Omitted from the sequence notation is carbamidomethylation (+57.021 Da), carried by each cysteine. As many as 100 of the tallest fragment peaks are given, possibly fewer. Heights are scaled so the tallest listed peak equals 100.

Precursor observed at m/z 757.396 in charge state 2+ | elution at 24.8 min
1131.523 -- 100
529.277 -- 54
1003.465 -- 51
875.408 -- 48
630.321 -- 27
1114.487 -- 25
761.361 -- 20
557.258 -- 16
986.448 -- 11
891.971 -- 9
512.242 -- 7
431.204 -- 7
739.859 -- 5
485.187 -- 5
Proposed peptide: VGLIQQNMTPEQR
Chance of being right: 0.99
Alternative assignments: nothing close
PTMs: none; Chemical formula: C63H108N20O21S; Intensity explained: 91%; Backbone bonds with an ion: 6 of 12; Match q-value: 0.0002; Order not fixed by the main ion series: V1-I4, P10-R13
Peak annotations: y4 = 529.277 | y5 = 630.321 | y6 = 761.361 | y7 = 875.408 | y8 = 1003.465 | y9 = 1131.523 | y4-NH3 = 512.242 | y9-NH3 = 1114.487 | y9-H2O 2+ = 557.258

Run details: The material is from Arabidopsis thaliana. Strep-Tactin XT affinity purification, SDS-PAGE, 6 gel slices per lane, in-gel trypsin digestion, nanoLC C18 100 min gradient, Q Exactive data-dependent MS/MS. Sample details: material: rosette leaf, StrepTactin affinity eluate. The digestion used trypsin. The instrument used was Q Exactive.